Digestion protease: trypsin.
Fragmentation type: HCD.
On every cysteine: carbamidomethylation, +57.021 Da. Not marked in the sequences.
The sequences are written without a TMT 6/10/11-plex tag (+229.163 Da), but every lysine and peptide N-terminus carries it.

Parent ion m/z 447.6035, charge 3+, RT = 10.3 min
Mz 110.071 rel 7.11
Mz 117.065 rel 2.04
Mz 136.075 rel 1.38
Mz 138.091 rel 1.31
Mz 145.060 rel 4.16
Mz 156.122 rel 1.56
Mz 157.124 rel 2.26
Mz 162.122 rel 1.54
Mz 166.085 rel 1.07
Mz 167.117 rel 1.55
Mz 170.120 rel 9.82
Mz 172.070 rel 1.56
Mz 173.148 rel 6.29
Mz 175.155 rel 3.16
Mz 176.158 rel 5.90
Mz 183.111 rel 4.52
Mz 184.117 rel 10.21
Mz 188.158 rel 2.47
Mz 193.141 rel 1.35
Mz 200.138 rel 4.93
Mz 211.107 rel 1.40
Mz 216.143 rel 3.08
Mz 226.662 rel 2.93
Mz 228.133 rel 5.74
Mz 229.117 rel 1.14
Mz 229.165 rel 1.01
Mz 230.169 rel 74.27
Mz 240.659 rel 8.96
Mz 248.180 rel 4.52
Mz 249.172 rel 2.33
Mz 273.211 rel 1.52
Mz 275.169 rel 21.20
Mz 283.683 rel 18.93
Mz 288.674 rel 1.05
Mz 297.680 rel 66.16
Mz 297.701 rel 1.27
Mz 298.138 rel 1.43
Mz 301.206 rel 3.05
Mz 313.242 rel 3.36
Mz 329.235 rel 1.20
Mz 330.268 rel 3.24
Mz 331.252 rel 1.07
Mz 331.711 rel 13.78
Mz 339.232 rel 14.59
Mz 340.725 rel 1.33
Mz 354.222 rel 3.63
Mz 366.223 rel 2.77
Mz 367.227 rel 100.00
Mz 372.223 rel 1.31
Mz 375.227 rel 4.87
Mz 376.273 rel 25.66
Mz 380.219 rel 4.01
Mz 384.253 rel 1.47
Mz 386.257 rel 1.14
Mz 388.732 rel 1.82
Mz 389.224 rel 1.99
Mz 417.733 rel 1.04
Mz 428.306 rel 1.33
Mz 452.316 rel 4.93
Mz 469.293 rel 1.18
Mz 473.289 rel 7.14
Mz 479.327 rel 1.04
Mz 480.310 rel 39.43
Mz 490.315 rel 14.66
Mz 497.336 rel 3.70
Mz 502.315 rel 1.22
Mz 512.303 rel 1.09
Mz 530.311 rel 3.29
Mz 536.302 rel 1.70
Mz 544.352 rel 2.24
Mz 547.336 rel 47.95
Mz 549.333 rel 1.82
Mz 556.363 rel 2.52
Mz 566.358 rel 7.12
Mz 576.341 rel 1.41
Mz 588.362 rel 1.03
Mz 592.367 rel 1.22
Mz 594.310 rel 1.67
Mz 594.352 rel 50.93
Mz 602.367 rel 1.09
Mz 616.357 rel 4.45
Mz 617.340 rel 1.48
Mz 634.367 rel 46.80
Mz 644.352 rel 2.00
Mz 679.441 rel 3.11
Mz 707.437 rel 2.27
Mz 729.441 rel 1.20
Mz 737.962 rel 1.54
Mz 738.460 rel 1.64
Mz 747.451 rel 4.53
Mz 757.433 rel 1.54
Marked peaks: 376.273 = y1 +K; 490.315 = y2 +N; 547.336 = y3 +G; 634.367 = y4 +S; 747.451 = y5 +L; 367.227 = b1 +H; 184.117 = b1++; 480.310 = b2 +L; 240.659 = b2++; 594.352 = b3 +N; 297.680 = b3++; 707.437 = b4 +L; 354.222 = b4++; 473.289 = y2-NH3; 530.311 = y3-NH3; 616.357 = y4-H2O; 617.340 = y4-NH3; 729.441 = y5-H2O; 576.341 = b3-H2O; 288.674 = b3-H2O++; 388.732 = b5-H2O++; 389.224 = b5-NH3++; 417.733 = b6-NH3++; 339.232 = a1; 452.316 = a2; 566.358 = a3; 679.441 = a4; 117.065 = internal-SG-CO; 145.060 = internal-SG; 172.070 = internal-GN; 200.138 = internal-LN-CO; 228.133 = internal-LN; 110.071 = immonium H; 230.169 = tag ion
Potential peptides:
#1 HLNLSGNK, 99%
Modifications: only the fixed ones
Chemical formula: C53[13C]8H103N15[15N]2O16
Theoretical neutral mass: 1339.7978 Da
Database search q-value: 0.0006
Measured neutral mass: 1339.789 Da
Residues the ladder does not order: none